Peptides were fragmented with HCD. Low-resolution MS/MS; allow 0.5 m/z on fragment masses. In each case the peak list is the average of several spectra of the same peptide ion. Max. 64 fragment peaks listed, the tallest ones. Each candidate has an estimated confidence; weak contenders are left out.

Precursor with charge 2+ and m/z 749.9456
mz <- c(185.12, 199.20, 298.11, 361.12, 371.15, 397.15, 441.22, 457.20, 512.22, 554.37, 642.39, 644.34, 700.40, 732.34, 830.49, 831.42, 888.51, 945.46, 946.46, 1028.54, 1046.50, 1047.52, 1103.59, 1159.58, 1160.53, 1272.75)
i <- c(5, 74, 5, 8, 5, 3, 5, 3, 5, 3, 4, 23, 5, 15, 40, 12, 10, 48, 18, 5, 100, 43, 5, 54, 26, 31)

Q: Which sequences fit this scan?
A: LLLLTDVSGILADR (prob. 0.99)

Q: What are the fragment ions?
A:
199.20: a2
361.12: y3
457.20: y4-NH3
554.37: b5
644.34: y6
830.49: y8
831.42: y8 iso1
945.46: y9
946.46: y9 iso1
1028.54: y10-H2O
1046.50: y10
1047.52: y10 iso1
1159.58: y11
1160.53: y11 iso1
1272.75: y12

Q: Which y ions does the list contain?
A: y3, y6, y8, y9, y10, y11 and y12.

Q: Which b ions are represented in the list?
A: b5.